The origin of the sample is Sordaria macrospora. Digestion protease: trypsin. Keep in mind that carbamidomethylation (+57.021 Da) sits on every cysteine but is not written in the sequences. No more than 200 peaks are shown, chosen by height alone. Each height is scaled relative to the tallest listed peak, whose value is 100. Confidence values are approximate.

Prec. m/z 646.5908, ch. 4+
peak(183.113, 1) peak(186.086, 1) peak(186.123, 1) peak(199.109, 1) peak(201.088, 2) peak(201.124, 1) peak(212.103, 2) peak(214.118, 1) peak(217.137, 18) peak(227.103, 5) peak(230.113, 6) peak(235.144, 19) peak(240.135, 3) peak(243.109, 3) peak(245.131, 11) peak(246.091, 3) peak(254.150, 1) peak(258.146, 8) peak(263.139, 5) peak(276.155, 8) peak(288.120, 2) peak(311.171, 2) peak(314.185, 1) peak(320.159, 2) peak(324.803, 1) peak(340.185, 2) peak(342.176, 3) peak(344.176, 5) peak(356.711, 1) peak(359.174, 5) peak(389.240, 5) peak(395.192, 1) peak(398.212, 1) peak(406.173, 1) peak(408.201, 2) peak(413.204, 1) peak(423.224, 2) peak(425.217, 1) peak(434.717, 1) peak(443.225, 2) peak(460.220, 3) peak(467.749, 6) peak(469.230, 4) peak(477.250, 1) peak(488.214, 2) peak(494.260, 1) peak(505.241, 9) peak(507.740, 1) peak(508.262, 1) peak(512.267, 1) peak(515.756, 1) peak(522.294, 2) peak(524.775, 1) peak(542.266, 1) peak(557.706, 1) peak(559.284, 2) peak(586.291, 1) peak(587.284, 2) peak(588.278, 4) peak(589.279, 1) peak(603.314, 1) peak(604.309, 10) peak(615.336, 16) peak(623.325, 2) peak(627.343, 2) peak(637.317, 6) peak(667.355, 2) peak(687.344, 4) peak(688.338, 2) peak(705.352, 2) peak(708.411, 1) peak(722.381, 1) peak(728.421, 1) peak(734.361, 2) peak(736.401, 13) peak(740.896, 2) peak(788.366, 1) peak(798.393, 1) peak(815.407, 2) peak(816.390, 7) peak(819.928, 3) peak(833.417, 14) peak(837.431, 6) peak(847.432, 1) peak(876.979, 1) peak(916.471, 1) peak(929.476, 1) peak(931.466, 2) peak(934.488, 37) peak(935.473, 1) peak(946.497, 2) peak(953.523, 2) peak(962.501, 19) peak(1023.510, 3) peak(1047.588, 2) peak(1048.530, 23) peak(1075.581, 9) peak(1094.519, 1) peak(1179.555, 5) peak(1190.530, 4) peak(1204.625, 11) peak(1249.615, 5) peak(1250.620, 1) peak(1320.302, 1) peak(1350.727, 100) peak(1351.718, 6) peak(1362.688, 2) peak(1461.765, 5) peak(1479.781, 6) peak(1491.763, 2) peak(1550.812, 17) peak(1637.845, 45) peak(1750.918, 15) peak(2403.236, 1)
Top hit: VYGANVTQISAEPGSRPQLPEIEK
Assignment confidence: very high, 99%
Chemical formula: C113H183N31O38
Calculated mass: 2582.3340 Da
Mass error: +0.0 ppm
Intensity explained: 59%
Backbone bonds with an ion: 16 of 23
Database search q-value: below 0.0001
Taxon: Sordaria macrospora
Neutral mass: 2582.334 Da
Residues the ladder does not order: V1-Y2, A4-N5, G14-R16, P17-Q18, P20-E21, E23-K24
Annotated peaks: internal-VT-H2O 183.11; internal-AN 186.09; internal-NV-CO 186.12; internal-EP-CO 199.11; internal-AE 201.09; internal-VT 201.12; internal-TQ-H2O 212.10; internal-NV 214.12; internal-EP 227.10; internal-TQ 230.11; a2 235.14; internal-GAN 243.11; b2-H2O 245.13; y2-H2O 258.15; b2 263.14; y2 276.16; internal-SAE 288.12; b3 320.16; internal-LPE 340.19; internal-GANV 342.18; y3 389.24; internal-PGSR 398.21; internal-YGAN 406.17; internal-NVTQ 443.23; internal-PEIE 469.23; b5-NH3 488.21; b5 505.24; b6-H2O 586.29; b6-NH3 587.28; b6 604.31; y5 615.34; internal-PGSRPQ 623.33; y11²⁺ 627.34; y12-NH3²⁺ 667.36; b7-H2O 687.34; b7-NH3 688.34; b7 705.35; y6 728.42; b8-H2O 815.41; b8-NH3 816.39; b8 833.42; b9-NH3 929.48; b9 946.50; y8 953.52; y12 1350.73; y13-H2O 1461.77; y13 1479.78; y14 1550.81; y15 1637.85; y16 1750.92
Apparently also in the isolation window: IMNPTVDVFEK, 2+, precursor 646.83. Ions: b3 359.17; y3 423.22; y4 522.29; y5 637.32; y7 837.43; y8 934.49; y9 1048.53